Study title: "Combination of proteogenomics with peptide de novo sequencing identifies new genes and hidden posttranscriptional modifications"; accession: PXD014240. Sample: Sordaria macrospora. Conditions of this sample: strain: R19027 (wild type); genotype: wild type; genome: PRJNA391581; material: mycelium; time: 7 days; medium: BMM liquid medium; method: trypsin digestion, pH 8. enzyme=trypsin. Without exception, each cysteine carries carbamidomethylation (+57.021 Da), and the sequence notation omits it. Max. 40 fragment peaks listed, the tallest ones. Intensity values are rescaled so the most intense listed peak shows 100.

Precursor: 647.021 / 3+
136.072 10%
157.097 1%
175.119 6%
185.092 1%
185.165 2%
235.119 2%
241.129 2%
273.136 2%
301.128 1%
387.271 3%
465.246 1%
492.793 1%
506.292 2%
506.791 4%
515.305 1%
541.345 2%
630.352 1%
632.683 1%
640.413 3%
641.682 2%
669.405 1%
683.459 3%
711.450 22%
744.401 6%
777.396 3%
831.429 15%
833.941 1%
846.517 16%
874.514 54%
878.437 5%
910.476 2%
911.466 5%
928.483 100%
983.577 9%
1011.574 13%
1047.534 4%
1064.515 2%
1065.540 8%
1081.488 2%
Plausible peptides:
  TRVIAVAYHPSNNELVR: 99%
Modifications: none | Calculated monoisotopic mass: 1938.0435 Da | Matched intensity: 87% | Bond coverage: 10 of 16 | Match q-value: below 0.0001 | Protein match: 40S ribosomal protein S8 (SMACR_06264, A0A8S8ZEW7) | Observed mass: 1938.041 Da | Order not shown by the fragments: T1-A5, N13-E14, L15-V16
Peak labels: {"y8": 928.483, "b8": 874.514, "b7": 711.450, "a8": 846.517, "y7": 831.429, "b9": 1011.574, "a9": 983.577, "y9": 1065.540, "y6": 744.401, "y1": 175.119, "y9-H2O": 1047.534, "b6": 640.413, "a7": 683.459, "y3": 387.271, "b5": 541.345, "b2-NH3": 241.129, "b9²⁺": 506.292, "y8-H2O": 910.476, "internal HP": 235.119, "internal YH-CO": 273.136, "y5": 630.352, "internal PS-CO": 157.097, "internal YH": 301.128, "internal PS": 185.092}